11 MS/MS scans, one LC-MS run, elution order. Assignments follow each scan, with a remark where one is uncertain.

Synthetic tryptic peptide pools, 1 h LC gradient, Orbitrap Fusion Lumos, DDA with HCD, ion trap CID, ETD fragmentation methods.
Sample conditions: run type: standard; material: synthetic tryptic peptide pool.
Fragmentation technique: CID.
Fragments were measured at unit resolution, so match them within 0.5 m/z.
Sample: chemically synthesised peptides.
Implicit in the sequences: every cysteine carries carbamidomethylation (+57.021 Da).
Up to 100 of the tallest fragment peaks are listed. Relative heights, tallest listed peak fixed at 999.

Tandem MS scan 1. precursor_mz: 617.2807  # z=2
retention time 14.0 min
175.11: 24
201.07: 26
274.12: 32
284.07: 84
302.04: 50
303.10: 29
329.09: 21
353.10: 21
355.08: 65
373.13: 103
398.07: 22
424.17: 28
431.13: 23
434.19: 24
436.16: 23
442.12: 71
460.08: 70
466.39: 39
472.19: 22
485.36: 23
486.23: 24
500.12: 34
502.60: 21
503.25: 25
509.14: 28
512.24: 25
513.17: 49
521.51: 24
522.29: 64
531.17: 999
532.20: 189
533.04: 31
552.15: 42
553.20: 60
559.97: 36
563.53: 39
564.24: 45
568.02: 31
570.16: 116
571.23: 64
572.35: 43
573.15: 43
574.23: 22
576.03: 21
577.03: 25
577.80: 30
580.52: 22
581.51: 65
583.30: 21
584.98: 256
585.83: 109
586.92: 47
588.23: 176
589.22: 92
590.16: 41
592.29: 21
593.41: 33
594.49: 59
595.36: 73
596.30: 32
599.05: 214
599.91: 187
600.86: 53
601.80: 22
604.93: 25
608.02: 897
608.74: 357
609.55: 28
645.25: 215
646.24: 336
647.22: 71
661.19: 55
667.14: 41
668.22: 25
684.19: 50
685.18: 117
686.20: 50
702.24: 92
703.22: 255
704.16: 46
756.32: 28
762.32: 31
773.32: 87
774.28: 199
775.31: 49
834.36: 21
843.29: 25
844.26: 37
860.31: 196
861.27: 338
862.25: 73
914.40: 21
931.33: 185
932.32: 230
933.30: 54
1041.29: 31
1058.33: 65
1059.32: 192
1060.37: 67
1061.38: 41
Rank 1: ATEASQN(deam)PCVR - fair; else ATEASQ(deam)NPCVR - speculative
Identified fragments, assuming the first:
y1 175.11
b3-H2O 284.07
b3 302.04
b4-H2O 355.08
b4 373.13
y3 434.19
b5-H2O 442.12
b5 460.08
y4-H2O 513.17
y4 531.17
y4 isotope 532.20
b6-H2O 570.16
b6 588.23
parent-H2O^2 608.02
y5 646.24
y5 isotope 647.22
b7-H2O 685.18
b7 703.22
b7 isotope 704.16
y6 774.28
y6 isotope 775.31
y7-H2O 843.29
y7-NH3 844.26
y7 861.27
y7 isotope 862.25
y8-H2O 914.40
y8 932.32
y8 isotope 933.30
b10-H2O 1041.29
b10 1059.32
b10 isotope 1060.37

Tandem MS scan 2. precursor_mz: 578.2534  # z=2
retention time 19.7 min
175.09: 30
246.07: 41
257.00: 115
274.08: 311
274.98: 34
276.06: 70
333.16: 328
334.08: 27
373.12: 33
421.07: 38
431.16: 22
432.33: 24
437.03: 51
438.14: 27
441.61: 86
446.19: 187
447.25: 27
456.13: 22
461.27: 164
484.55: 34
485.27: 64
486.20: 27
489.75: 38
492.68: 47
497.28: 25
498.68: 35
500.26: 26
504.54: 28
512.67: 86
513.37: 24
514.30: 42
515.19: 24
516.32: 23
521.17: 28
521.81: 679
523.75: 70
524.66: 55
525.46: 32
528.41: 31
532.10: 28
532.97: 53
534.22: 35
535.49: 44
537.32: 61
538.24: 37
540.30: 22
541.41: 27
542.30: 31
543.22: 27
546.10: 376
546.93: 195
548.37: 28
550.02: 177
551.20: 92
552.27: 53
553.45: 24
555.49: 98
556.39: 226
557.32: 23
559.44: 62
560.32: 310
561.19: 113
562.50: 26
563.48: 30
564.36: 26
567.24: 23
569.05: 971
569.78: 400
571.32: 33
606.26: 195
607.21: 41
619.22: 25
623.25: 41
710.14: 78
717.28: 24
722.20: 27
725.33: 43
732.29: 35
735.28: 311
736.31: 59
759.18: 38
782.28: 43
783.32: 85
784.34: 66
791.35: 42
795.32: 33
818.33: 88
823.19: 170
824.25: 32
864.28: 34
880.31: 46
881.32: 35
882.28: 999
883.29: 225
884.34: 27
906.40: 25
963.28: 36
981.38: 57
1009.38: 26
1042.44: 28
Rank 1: LCM(ox)ECLGTR - firm
Identified fragments:
y1 175.09
a2 246.07
b2-NH3 257.00
b2 274.08
y2 276.06
y3 333.16
b3 421.07
y7^2 441.61
y4 446.19
y4 isotope 447.25
y8-H2O^2 512.67
y8^2 521.81
b4-H2O 532.10
b4 550.02
parent-H2O^2 569.05
y5 606.26
y5 isotope 607.21
b5 710.14
y6-H2O 717.28
y6 735.28
y6 isotope 736.31
b6 823.19
b6 isotope 824.25
y7-H2O 864.28
b7 880.31
y7 882.28
y7 isotope 883.29
b8-H2O 963.28
b8 981.38
y8 1042.44

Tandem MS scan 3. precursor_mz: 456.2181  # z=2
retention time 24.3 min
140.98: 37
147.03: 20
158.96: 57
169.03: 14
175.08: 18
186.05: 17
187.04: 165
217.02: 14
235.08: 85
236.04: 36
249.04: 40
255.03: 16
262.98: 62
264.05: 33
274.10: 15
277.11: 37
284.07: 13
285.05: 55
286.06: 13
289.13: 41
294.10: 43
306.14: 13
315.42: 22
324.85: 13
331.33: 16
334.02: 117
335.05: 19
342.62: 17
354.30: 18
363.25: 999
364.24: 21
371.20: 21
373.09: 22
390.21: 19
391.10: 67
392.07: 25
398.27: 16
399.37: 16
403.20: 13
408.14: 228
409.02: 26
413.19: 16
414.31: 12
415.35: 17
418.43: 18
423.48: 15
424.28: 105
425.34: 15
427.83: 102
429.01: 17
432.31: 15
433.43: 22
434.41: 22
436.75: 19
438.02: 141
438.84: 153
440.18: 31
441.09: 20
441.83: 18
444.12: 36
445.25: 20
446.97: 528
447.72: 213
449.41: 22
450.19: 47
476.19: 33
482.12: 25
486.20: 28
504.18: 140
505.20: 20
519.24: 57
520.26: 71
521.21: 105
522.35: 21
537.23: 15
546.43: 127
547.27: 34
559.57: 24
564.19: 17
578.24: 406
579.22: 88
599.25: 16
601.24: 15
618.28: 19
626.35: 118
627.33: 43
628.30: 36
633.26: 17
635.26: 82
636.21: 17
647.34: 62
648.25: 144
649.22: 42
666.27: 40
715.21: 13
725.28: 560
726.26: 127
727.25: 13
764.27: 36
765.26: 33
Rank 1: GEFGLNM(ox)K - firm
Identified fragments:
y1 147.03
a2 158.96
b2 187.04
y2-NH3 277.11
y2 294.10
b3 334.02
y6^2 363.25
b4-H2O 373.09
y3 408.14
y3 isotope 409.02
y7^2 427.83
parent-H2O^2 446.97
a5 476.19
b5-H2O 486.20
b5 504.18
b5 isotope 505.20
y4 521.21
y4 isotope 522.35
y5 578.24
y5 isotope 579.22
y6 725.28
y6 isotope 726.26

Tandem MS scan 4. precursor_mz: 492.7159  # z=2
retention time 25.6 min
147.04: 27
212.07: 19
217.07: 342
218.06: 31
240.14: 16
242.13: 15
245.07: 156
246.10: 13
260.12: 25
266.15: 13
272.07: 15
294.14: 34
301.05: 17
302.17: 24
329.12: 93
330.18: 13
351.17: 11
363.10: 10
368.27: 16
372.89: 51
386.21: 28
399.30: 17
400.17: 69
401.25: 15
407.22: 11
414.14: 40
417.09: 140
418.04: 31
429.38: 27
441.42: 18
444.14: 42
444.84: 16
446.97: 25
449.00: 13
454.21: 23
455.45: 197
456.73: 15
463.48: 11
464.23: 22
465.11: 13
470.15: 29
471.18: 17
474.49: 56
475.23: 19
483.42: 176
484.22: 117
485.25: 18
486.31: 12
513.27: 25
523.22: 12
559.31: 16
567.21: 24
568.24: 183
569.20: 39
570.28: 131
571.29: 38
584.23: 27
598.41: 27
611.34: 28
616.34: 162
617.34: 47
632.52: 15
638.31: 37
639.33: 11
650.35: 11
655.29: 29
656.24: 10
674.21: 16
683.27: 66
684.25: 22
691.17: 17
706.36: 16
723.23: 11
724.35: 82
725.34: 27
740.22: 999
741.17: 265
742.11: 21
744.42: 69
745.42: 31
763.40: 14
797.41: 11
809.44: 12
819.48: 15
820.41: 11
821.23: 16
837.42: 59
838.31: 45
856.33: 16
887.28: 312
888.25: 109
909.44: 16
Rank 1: PFGDNCFK - firm
Identified fragments:
y1 147.04
a2 217.07
b2 245.07
y2 294.14
b3 302.17
b4 417.09
b4 isotope 418.04
y7^2 444.14
y3 454.21
parent-H2O^2 483.42
y4 568.24
y4 isotope 569.20
y5 683.27
y5 isotope 684.25
y6 740.22
y6 isotope 741.17
b7 838.31
y7 887.28
y7 isotope 888.25

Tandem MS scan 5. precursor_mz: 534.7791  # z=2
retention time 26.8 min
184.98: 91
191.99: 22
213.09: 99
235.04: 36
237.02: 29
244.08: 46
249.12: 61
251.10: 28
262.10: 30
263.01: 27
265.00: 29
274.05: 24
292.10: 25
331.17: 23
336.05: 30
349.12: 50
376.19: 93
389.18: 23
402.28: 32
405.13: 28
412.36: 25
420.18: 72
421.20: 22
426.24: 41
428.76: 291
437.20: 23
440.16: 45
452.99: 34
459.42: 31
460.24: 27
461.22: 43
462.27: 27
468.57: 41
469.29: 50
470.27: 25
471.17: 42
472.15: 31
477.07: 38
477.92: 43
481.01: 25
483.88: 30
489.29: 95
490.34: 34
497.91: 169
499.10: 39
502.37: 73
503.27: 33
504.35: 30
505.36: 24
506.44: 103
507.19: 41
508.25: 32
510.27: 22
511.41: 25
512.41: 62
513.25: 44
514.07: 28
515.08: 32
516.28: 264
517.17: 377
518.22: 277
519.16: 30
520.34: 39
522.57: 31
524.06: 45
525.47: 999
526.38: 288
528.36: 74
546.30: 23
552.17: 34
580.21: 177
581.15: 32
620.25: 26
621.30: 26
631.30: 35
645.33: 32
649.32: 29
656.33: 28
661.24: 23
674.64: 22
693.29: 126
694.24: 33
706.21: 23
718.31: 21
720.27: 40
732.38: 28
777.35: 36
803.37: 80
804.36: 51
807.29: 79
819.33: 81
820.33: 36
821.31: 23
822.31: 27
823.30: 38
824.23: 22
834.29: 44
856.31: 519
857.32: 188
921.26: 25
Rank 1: VIYICASSR - firm
Identified fragments:
a2 184.98
b2 213.09
y2-H2O 244.08
y2 262.10
y3-H2O 331.17
y3 349.12
b3 376.19
y4 420.18
y4 isotope 421.20
y7^2 428.76
b4 489.29
b4 isotope 490.34
parent-H2O^2 525.47
y5 580.21
y5 isotope 581.15
b5-H2O 631.30
b5 649.32
y6 693.29
y6 isotope 694.24
b6 720.27
b7 807.29
y7 856.31
y7 isotope 857.32

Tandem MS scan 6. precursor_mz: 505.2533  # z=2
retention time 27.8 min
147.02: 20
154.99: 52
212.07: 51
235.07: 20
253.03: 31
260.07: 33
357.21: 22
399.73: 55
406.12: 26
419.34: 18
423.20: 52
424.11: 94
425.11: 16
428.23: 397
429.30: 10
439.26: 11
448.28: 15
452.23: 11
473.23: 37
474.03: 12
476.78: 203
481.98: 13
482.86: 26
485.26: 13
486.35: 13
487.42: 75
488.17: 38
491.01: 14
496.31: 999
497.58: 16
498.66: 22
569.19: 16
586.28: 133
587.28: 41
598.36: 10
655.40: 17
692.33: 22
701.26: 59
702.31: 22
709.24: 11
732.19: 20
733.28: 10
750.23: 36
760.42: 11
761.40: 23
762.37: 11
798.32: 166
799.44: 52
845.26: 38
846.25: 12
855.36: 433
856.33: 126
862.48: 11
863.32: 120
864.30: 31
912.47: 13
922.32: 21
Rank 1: GPGPDYYLK - firm
Identified fragments:
b2 154.99
b3 212.07
y2 260.07
y6^2 399.73
y3 423.20
b5 424.11
b5 isotope 425.11
y7^2 428.23
y8^2 476.78
parent-H2O^2 496.31
y4 586.28
y5 701.26
y5 isotope 702.31
b7-H2O 732.19
b7-H2O isotope 733.28
b7 750.23
y6 798.32
y6 isotope 799.44
b8-H2O 845.26
b8-H2O isotope 846.25
y7 855.36
y7 isotope 856.33
b8 863.32
b8 isotope 864.30

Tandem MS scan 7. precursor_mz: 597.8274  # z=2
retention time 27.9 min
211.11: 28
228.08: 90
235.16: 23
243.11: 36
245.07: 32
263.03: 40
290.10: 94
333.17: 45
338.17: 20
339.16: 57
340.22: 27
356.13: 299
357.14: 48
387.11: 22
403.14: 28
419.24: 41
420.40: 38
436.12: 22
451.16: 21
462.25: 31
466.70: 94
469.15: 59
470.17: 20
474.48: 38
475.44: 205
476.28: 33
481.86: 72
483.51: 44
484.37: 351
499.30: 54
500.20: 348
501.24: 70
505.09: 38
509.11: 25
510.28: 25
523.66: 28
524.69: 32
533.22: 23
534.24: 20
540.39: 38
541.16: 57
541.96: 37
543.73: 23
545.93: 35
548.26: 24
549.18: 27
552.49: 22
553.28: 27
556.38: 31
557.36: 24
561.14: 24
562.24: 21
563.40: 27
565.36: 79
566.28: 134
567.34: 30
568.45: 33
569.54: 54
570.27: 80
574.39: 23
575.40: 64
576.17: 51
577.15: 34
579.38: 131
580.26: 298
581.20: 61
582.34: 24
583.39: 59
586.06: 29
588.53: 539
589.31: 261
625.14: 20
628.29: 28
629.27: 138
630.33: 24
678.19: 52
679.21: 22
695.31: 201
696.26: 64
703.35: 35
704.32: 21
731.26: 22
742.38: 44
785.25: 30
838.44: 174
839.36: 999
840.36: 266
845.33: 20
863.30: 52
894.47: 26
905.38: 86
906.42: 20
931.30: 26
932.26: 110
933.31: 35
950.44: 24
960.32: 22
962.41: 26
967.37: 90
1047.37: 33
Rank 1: INQPIEPLN(deam)R - firm
Identified fragments:
b2-NH3 211.11
b2 228.08
y2 290.10
b3-H2O 338.17
b3-NH3 339.16
b3 356.13
b3 isotope 357.14
y3 403.14
b4-NH3 436.12
y8-H2O^2 475.44
y8^2 484.37
y4 500.20
y4 isotope 501.24
b5-H2O 548.26
b5 566.28
b5 isotope 567.34
parent-H2O^2 588.53
y5 629.27
y5 isotope 630.33
b6 695.31
b6 isotope 696.26
y6 742.38
y7 839.36
y7 isotope 840.36
b8 905.38
b8 isotope 906.42
y8-NH3 950.44
y8 967.37

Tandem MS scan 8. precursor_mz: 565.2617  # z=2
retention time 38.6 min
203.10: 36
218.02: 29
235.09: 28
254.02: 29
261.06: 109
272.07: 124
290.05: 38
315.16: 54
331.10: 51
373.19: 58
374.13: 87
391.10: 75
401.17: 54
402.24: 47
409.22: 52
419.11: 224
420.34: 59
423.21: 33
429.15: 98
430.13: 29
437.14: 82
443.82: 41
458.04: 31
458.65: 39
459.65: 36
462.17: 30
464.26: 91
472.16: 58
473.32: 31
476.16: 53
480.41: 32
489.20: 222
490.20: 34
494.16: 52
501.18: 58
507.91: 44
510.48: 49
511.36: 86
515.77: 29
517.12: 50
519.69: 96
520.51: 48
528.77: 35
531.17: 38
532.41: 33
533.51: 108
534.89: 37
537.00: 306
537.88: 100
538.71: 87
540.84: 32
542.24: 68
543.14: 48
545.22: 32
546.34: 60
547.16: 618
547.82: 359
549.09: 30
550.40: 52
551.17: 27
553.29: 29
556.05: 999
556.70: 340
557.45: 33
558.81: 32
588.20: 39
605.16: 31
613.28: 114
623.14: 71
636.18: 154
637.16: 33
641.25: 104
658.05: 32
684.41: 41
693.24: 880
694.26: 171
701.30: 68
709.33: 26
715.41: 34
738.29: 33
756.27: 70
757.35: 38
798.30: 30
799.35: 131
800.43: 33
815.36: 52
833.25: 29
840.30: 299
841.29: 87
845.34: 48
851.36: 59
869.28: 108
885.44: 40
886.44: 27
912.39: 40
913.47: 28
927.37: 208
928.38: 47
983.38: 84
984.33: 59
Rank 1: N(deam)SSFGFDINK - firm
Identified fragments:
y2 261.06
b3-H2O 272.07
b3 290.05
y3 374.13
b4-H2O 419.11
b4 437.14
y8^2 464.26
y4-NH3 472.16
b5-H2O 476.16
y4 489.20
y4 isotope 490.20
b5 494.16
parent-H2O^2 556.05
b6-H2O 623.14
y5 636.18
y5 isotope 637.16
b6 641.25
y6 693.24
y6 isotope 694.26
b7-H2O 738.29
b7 756.27
b7 isotope 757.35
y7 840.30
y7 isotope 841.29
b8-H2O 851.36
b8 869.28
y8 927.37
y8 isotope 928.38
b9 983.38
b9 isotope 984.33

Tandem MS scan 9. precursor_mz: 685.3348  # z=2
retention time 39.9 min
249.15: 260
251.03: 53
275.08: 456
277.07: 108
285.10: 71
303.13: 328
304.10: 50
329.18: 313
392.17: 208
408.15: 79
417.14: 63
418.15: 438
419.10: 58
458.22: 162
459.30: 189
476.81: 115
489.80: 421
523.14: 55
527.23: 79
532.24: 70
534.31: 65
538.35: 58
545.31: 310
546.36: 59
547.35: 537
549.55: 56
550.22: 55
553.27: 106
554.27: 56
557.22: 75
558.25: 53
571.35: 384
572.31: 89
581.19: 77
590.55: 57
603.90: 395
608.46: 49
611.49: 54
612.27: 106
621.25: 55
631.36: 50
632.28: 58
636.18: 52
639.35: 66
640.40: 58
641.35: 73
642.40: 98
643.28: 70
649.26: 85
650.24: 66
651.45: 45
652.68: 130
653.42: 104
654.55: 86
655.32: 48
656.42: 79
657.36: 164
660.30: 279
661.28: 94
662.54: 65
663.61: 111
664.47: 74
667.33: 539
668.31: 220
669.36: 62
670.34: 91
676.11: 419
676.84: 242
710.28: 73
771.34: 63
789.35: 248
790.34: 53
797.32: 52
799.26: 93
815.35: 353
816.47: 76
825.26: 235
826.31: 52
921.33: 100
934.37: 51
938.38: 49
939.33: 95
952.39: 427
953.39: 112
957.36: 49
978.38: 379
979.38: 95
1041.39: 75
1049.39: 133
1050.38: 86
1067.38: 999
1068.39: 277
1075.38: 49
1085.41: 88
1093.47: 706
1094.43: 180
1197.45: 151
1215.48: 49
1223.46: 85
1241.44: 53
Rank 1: no peptide assigned

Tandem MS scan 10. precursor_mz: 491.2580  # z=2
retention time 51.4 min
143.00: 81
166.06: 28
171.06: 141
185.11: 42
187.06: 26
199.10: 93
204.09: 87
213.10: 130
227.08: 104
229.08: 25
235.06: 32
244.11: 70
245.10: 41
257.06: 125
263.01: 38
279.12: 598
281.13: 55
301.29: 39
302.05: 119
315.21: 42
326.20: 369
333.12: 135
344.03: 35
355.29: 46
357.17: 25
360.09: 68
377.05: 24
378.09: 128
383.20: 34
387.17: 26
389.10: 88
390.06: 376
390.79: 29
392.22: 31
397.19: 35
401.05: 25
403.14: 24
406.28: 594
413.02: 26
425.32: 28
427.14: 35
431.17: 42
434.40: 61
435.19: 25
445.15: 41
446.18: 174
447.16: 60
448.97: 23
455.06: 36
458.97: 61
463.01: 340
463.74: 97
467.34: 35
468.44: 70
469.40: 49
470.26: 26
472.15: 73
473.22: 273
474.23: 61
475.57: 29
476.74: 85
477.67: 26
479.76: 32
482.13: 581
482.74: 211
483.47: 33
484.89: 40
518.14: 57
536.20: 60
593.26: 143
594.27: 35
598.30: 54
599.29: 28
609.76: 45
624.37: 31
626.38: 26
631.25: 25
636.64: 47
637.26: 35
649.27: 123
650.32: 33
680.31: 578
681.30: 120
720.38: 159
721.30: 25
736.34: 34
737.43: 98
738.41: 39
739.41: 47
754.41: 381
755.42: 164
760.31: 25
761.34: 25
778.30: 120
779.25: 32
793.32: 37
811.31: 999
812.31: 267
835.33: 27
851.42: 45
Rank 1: GIMSFLEGK - firm
Identified fragments:
a2 143.00
b2 171.06
y2-NH3 187.06
y2 204.09
b3 302.05
y3 333.12
b4 389.10
y7^2 406.28
y4 446.18
y4 isotope 447.16
y8^2 463.01
parent-H2O^2 482.13
b5-H2O 518.14
b5 536.20
y5 593.26
y5 isotope 594.27
b6-H2O 631.25
b6 649.27
b6 isotope 650.32
y6 680.31
y6 isotope 681.30
b7-H2O 760.31
b7 778.30
b7 isotope 779.25
y7-H2O 793.32
y7 811.31
y7 isotope 812.31
b8 835.33

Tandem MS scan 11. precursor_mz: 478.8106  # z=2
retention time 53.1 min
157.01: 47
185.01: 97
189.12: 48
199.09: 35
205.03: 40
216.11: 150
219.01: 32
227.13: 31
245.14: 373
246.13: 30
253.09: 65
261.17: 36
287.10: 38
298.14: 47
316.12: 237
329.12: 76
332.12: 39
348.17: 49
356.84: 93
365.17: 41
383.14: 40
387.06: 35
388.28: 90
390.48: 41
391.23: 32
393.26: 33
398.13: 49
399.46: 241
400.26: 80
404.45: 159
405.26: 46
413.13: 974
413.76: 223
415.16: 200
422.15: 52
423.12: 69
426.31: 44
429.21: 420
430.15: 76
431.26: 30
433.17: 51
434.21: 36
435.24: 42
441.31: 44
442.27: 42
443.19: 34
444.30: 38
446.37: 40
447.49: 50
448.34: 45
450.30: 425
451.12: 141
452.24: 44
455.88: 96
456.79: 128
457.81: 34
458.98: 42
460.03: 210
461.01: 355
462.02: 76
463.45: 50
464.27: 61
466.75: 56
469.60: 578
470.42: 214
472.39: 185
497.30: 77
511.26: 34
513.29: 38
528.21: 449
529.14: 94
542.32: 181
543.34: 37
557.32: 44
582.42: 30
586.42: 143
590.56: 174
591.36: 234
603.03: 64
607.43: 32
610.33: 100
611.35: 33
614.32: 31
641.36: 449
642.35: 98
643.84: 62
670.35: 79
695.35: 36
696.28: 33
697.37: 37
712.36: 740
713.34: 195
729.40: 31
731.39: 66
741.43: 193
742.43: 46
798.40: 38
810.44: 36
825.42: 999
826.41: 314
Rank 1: SKAQILALL - firm
Identified fragments:
b2 216.11
y2-H2O 227.13
y2 245.14
b3 287.10
y3-H2O 298.14
y3 316.12
b7^2 356.84
b4-NH3 398.13
b8^2 413.13
b4 415.16
y4 429.21
y4 isotope 430.15
parent-H2O^2 469.60
b5-NH3 511.26
b5 528.21
b5 isotope 529.14
y5 542.32
y5 isotope 543.34
b6 641.36
b6 isotope 642.35
y6 670.35
b7-NH3 695.35
b7 712.36
b7 isotope 713.34
y7 741.43
y7 isotope 742.43
b8 825.42
b8 isotope 826.41